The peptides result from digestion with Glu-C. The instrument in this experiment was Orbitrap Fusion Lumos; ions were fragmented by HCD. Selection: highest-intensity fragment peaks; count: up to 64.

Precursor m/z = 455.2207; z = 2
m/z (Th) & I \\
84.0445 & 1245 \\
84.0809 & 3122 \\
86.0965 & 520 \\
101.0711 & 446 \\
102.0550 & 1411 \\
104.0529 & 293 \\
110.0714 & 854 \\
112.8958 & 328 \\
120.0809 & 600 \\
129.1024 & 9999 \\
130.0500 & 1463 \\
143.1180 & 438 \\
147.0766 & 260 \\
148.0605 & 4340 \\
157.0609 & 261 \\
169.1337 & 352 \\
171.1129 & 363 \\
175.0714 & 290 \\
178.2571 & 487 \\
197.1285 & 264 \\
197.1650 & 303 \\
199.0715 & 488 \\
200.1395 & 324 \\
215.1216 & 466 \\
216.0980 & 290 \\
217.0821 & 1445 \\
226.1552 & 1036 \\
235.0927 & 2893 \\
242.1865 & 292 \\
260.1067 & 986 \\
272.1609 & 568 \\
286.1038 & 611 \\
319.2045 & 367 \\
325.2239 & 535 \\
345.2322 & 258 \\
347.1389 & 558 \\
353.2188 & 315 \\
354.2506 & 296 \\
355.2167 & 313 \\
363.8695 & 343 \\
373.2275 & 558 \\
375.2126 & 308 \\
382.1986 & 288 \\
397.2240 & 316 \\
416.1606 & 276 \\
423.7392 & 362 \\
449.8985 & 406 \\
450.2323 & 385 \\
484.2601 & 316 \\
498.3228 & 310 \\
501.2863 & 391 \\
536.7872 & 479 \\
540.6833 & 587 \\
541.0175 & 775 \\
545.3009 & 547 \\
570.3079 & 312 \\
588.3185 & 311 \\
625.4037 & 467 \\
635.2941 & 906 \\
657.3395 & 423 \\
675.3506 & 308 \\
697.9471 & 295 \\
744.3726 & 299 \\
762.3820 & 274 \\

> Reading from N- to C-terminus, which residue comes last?
Glutamate, symbol E.

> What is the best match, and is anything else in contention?
* KIMQSSSE (very strong)

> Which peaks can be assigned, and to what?
y1 (148.06), Imm-K-NH3 (84.08), y2 (235.09), y1-H2O (130.05), y2-H2O (217.08), Imm-E (102.06), Imm-E-H2O (84.04), b3 (373.23), int. MQS (347.14), Imm-L/I (86.10), Imm-Q (101.07), b6-H2O (657.34), b4 (501.29), b4-NH3 (484.26), b3-H2O (355.22), b5-H2O (570.31), b5 (588.32), b6 (675.35), b7-H2O (744.37), Imm-M (104.05), b2 (242.19), b7 (762.38), a3 (345.23)

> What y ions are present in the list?
y1 and y2.

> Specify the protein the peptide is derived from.
60 kDa heat shock protein, mitochondrial (HSPD1, P10809), residues 493 to 500.

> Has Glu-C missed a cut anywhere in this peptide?
None.

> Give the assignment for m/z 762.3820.
m/z 762.3820: b7, the first 7 residues (KIMQSSS), charge 1+.